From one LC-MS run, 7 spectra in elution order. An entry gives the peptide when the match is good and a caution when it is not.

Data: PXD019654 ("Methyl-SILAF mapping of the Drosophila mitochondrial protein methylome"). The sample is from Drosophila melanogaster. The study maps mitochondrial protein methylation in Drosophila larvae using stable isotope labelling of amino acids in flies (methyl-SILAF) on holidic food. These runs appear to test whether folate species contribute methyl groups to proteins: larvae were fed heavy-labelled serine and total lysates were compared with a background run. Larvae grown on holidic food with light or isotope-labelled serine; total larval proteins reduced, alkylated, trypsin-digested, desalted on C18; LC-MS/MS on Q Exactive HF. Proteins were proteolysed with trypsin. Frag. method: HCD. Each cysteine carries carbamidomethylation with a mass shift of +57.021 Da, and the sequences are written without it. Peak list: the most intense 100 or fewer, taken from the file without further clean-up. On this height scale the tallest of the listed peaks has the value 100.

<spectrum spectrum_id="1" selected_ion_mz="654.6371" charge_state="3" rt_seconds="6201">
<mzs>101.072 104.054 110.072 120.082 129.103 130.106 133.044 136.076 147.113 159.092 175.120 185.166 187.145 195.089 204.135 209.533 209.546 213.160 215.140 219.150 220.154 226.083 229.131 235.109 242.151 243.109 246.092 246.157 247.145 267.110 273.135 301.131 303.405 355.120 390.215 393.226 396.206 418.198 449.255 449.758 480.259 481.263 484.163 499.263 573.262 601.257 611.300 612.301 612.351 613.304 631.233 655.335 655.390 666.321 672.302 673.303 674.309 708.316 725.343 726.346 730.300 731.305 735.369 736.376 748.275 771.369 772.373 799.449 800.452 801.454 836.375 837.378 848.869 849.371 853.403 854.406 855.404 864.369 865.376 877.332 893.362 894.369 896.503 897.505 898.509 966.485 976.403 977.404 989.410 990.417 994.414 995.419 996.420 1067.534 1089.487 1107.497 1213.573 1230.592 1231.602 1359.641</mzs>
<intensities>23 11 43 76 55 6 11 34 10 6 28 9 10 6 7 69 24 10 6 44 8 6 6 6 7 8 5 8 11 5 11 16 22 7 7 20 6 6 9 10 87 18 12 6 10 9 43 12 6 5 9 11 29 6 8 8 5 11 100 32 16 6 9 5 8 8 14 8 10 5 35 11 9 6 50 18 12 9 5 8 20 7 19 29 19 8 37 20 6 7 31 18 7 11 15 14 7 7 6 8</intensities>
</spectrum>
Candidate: VFCGHEYTLQNMSFAR with an M+2 precursor
ID confidence: 99%
Alternative assignments: -
Elemental formula: C86H126N24O25S2
Calculated monoisotopic mass: 1958.8767 Da
Bond coverage: 12 of 15
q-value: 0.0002
Fragment assignments:
ion	m/z
imm. Q	101.072
imm. M	104.054
imm. H	110.072
imm. F	120.082
imm. C(cam)	133.044
imm. Y	136.076
y1	175.120
internal-TL-CO	187.145
internal-GH	195.089
internal-TL	215.140
a2	219.150
a2 M+1	220.154
internal-SF	235.109
internal-LQ	242.151
internal-QN	243.109
internal-NM	246.092
y2	246.157
b2	247.145
internal-HE	267.110
b5++	301.131
internal-CGH	355.120
y3	393.226
y7-H2O++	418.198
y4	480.259
y4 M+1	481.263
internal-CGHE	484.163
a5	573.262
b5	601.257
y5	611.300
y5 M+1	612.301
y5 M+2	613.304
y6-NH3	708.316
y6	725.343
y6 M+1	726.346
b6	730.300
b6 M+1	731.305
y7-NH3	836.375
y7-NH3 M+1	837.378
b14-H2O++	848.869
b14-H2O++ M+1	849.371
y7	853.403
y7 M+1	854.406
y7 M+2	855.404
b7	893.362
b7 M+1	894.369
y8	966.485
b8-H2O	976.403
b8-H2O M+1	977.404
b8	994.414
b8 M+1	995.419
b8 M+2	996.420
y9	1067.534
b9-H2O	1089.487
b9	1107.497
y10-NH3	1213.573
y10	1230.592
y10 M+1	1231.602
y11	1359.641

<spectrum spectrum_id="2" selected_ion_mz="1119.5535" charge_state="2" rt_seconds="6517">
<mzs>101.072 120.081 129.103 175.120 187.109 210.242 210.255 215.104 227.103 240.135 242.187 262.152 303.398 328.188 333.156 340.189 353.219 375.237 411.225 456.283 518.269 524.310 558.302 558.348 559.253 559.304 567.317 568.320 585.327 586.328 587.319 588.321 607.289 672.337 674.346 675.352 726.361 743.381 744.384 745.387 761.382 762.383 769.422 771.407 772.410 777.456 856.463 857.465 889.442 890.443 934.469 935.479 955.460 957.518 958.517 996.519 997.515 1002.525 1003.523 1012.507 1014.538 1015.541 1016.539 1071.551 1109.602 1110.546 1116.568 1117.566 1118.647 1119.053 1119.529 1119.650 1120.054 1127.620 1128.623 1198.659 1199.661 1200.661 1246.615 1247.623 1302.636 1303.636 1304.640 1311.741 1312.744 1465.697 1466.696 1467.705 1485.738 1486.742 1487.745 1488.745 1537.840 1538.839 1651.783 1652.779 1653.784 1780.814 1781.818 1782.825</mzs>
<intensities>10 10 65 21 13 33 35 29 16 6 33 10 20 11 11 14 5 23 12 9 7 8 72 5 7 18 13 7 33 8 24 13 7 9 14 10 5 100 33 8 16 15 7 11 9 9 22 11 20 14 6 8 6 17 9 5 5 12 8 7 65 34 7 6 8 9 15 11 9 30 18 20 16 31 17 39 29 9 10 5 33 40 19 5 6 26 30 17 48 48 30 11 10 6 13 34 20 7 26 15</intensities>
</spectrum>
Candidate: DVLKEWYGENIQSSPDLSR with an M+2 precursor
ID confidence: 80%
Alternative assignments: DVLKEWYGEN[Deamidated]IQSSPDLSR with an M+1 precursor [15%]
Deamidation and a 13C precursor both add about 1 Da.
Fragment assignments (top candidate):
ion	m/z
imm. Q	101.072
y1	175.120
a2	187.109
b2	215.104
y2	262.152
b3	328.188
y3	375.237
b4	456.283
b5-H2O	567.317
b5-H2O M+1	568.320
b5	585.327
b5 M+1	586.328
y5	587.319
y5 M+1	588.321
internal-KEWY	607.289
y6	674.346
y6 M+1	675.352
y7	761.382
y7 M+1	762.383
b6	771.407
b6 M+1	772.410
y8	889.442
y8 M+1	890.443
b7	934.469
b7 M+1	935.479
y9	1002.525
y9 M+1	1003.523
y10	1116.568
y10 M+1	1117.566
y12	1302.636
y12 M+1	1303.636
y12 M+2	1304.640
y13	1465.697
y13 M+1	1466.696
y13 M+2	1467.705
y14	1651.783
y14 M+1	1652.779
y14 M+2	1653.784
y15	1780.814
y15 M+1	1781.818
y15 M+2	1782.825

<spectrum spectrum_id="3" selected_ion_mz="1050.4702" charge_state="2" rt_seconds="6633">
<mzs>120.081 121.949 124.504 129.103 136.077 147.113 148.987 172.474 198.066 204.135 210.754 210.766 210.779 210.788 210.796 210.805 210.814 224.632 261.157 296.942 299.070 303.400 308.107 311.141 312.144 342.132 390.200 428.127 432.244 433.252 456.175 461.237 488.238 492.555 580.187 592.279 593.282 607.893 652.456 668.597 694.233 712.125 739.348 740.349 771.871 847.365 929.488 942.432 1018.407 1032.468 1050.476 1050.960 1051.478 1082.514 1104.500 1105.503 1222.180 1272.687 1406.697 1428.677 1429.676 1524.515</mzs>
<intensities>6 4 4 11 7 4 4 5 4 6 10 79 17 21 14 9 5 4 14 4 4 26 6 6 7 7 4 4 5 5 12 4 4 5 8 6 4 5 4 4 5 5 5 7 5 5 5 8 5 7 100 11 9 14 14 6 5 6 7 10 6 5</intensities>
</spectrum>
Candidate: DTPEDNPNIPFEFTAENK with a sodium ion in place of a proton (+21.982 Da) (unlocalised)
ID confidence: 40%
Alternative assignments: -
Fragment assignments:
ion	m/z
imm. F	120.081
y1-H2O	129.103
y1	147.113
y2	261.157
y3	390.200
y4	461.237
b5	580.187
b6	694.233
b9	1018.407
y9	1082.514
y12	1406.697

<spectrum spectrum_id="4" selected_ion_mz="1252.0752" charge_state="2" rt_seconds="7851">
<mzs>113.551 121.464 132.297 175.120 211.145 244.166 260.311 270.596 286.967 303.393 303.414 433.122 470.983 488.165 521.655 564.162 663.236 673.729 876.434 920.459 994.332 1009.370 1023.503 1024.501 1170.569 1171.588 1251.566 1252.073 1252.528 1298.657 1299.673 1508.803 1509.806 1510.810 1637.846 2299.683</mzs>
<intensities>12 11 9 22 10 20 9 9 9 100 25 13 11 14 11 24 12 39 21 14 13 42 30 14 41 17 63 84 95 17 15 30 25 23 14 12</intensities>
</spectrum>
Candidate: SDDDMVSDEPIKFFGSQAATWR with an M+1 precursor
ID confidence: 90%
Alternative assignments: -
Elemental formula: C109H160N28O38S
Calculated monoisotopic mass: 2501.1169 Da
Bond coverage: 10 of 21
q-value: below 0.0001
Fragment assignments:
ion	m/z
y1	175.120
internal-PI	211.145
b4	433.122
b5	564.162
b6	663.236
y8	876.434
y16++	920.459
b9	994.332
y9	1023.503
y9 M+1	1024.501
y10	1170.569
parent++	1251.566
parent++ M+1	1252.073
y11	1298.657
y13	1508.803
y13 M+1	1509.806
y13 M+2	1510.810
y14	1637.846

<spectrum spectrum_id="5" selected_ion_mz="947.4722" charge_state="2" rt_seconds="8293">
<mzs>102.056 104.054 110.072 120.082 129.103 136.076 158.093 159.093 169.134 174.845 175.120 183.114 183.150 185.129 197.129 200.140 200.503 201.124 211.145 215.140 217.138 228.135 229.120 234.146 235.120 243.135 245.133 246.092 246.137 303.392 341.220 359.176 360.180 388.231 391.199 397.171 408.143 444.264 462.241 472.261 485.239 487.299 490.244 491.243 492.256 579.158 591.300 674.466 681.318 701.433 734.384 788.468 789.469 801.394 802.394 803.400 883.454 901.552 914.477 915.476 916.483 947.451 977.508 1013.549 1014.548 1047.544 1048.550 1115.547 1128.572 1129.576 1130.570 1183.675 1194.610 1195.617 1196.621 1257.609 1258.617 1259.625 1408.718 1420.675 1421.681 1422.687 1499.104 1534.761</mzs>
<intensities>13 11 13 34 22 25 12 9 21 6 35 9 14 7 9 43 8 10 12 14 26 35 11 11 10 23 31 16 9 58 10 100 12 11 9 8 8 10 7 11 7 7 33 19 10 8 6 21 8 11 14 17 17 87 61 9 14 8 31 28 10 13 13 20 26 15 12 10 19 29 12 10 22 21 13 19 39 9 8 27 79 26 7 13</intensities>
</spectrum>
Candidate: LMNIYEDVLPVDWER with an M+2 precursor
ID confidence: 99%
Alternative assignments: -
Elemental formula: C86H130N20O26S
Calculated monoisotopic mass: 1890.9186 Da
Bond coverage: 10 of 14
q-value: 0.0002
Fragment assignments:
ion	m/z
imm. E	102.056
imm. M	104.054
imm. Y	136.076
y1-NH3	158.093
imm. W	159.093
y1	175.120
a2	217.138
b2	245.133
b2 M+1	246.137
b3	359.176
b3 M+1	360.180
internal-NIY	391.199
internal-YED	408.143
a4	444.264
b4	472.261
y3	490.244
y3 M+1	491.243
y6	801.394
y6 M+1	802.394
y6 M+2	803.400
y7	914.477
y7 M+1	915.476
y7 M+2	916.483
y8	1013.549
y8 M+1	1014.548
y9	1128.572
y9 M+1	1129.576
y9 M+2	1130.570
y10	1257.609
y10 M+1	1258.617
y10 M+2	1259.625
y11	1420.675
y11 M+1	1421.681
y11 M+2	1422.687

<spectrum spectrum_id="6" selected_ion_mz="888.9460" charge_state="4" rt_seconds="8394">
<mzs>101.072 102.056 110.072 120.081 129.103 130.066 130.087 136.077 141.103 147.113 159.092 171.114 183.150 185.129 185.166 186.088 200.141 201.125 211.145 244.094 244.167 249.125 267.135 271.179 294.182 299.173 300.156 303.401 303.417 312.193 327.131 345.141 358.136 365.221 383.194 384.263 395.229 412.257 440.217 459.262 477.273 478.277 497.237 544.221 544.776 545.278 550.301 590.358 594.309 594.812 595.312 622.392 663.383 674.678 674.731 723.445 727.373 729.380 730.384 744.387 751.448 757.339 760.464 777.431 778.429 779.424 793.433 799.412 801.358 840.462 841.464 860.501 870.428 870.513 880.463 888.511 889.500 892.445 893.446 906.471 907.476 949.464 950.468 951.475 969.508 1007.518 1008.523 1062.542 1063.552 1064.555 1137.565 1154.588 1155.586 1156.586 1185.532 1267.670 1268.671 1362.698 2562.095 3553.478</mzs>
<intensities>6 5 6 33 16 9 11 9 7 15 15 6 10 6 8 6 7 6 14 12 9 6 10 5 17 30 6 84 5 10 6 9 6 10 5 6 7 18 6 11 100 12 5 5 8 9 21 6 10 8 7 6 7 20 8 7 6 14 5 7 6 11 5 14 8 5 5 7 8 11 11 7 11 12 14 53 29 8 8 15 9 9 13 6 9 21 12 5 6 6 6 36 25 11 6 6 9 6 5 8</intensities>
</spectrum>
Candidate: AKNVDQAIEWNNEVEQGLSSAIFTENIGQAFK with an M+2 precursor
ID confidence: 40%
Alternative assignments: AKNVDQAIEWN[Deamidated]NEVEQGLSSAIFTENIGQAFK with an M+1 precursor [25%]; AKNVDQAIEWNN[Deamidated]EVEQGLSSAIFTENIGQAFK with an M+1 precursor [25%]
Deamidation and a 13C precursor both add about 1 Da.
Fragment assignments (top candidate):
ion	m/z
imm. Q	101.072
imm. E	102.056
imm. F	120.081
y1-H2O	129.103
y1-NH3	130.087
y1	147.113
imm. W	159.092
b2	200.141
y2	294.182
internal-QGL	299.173
internal-TEN-H2O	327.131
internal-TEN	345.141
internal-NNE	358.136
y3	365.221
internal-EWNN	544.221
y5	550.301
y6	663.383
b7	727.373
y7	777.431
y7 M+1	778.429
b8	840.462
b8 M+1	841.464
y8	906.471
y8 M+1	907.476
b9	969.508
y9	1007.518
y9 M+1	1008.523
b10-H2O	1137.565
y10	1154.588
y10 M+1	1155.586
y10 M+2	1156.586
y11	1267.670
y11 M+1	1268.671

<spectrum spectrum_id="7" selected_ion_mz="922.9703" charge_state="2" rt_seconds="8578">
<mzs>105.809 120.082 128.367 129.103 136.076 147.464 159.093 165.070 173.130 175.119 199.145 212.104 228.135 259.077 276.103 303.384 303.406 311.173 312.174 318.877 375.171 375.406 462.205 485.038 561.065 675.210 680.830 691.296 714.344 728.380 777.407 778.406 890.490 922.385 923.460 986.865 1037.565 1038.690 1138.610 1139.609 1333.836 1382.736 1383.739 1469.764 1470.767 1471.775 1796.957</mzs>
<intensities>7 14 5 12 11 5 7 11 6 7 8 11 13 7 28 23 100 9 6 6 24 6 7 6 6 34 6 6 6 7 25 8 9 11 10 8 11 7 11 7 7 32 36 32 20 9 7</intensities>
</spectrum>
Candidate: M[Oxidation]QVSPFTFLPFGFGPR with an M+1 precursor
ID confidence: 99%
Alternative assignments: -
Elemental formula: C89H126N20O21S
Calculated monoisotopic mass: 1842.9127 Da
Bond coverage: 8 of 15
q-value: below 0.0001
Fragment assignments:
ion	m/z
imm. F	120.082
y1	175.119
b2-CH4SO	212.104
b2-NH3	259.077
b2	276.103
b3-CH4SO	311.173
b3	375.171
b4	462.205
y7	777.407
y7 M+1	778.406
y8	890.490
y9	1037.565
y10	1138.610
y10 M+1	1139.609
y12	1382.736
y12 M+1	1383.739
y13	1469.764
y13 M+1	1470.767
y13 M+2	1471.775